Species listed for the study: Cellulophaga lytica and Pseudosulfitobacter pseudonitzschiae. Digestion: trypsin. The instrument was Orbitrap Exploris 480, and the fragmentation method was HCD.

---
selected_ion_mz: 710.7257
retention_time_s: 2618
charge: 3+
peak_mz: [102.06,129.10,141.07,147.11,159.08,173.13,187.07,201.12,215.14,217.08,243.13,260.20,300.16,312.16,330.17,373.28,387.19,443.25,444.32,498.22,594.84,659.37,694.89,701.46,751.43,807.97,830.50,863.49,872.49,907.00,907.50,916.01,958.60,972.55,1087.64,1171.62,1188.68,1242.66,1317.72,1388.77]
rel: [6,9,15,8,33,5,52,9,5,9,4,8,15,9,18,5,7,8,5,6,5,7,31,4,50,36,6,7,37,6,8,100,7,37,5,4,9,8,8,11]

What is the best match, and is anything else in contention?
#1 GELSEILAETEKEEKALLK, near certain

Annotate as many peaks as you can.
y16(2+) 916.01
b2 187.07
y13(2+) 751.43
y15(2+) 872.49
y17(2+) 972.55
y14(2+) 807.97
a2 159.08
y12(2+) 694.89
int. ELS 330.17
b3 300.16
y12 1388.77
y1-H2O 129.10
y10 1188.68
int. ELS-H2O 312.16
int. LS 201.12
int. SE 217.08
y11 1317.72
y1 147.11
int. LSEI 443.25
y2 260.20
y16-NH3(2+) 907.50
y11(2+) 659.37
y8 958.60
b4 387.19
y15-H2O(2+) 863.49
y16-H2O(2+) 907.00
y7 830.50
imm. E 102.06
b5-H2O 498.22
int. LS-CO 173.13
y10(2+) 594.84
y3 373.28
y4 444.32
int. EL-CO 215.14
y9 1087.64
y6 701.46
int. EL 243.13